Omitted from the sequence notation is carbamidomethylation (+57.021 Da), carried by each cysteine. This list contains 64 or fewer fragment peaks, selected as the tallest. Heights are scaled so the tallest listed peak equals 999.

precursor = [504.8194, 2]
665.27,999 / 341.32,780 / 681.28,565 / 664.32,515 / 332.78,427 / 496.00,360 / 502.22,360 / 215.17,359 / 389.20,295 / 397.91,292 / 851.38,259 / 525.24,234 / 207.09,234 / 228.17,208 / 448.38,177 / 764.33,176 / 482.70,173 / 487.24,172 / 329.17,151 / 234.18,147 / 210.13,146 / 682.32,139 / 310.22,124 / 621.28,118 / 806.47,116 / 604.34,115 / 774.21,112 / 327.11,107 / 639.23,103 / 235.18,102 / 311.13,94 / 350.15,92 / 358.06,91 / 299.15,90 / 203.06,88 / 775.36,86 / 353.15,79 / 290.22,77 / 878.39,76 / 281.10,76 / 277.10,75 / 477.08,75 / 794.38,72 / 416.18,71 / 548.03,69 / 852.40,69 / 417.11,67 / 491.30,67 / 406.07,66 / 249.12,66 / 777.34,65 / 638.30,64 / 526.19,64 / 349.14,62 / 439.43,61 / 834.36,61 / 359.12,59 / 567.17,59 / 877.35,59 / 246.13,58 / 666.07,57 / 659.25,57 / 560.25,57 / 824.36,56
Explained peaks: 215.17 (b2), 310.22 (b3-H2O), 329.17 (y3), 341.32 (y6^2+), 397.91 (y7^2+), 448.38 (y8^2+), 496.00 (precursor-H2O^2+), 681.28 (y6), 682.32 (y6 isotope), 794.38 (y7), 834.36 (b8)
ID: LTIPVRPGR
Estimated confidence: 0.98
Runners-up: nothing close
Formula: C45H81N15O11; Precursor error: +0.2 ppm; Matched intensity: 29%; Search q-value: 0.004; From protein: HPr kinase/phosphorylase (hprK, O34483); Position in protein: 261-269; Precursor neutral mass: 1007.624 Da; Residues the ladder does not order: P4-R6, P7-G8

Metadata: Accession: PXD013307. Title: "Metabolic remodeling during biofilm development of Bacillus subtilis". The biological material was derived from Bacillus subtilis subsp. subtilis NCIB 3610 = ATCC 6051 = DSM 10. Conditions of this sample: strain: NCIB 3610; material: pellicle biofilm cells; time: 28 h. Proteins were cut into peptides with trypsin. The method of fragmentation was HCD. Low-resolution MS/MS; allow 0.5 m/z on fragment masses.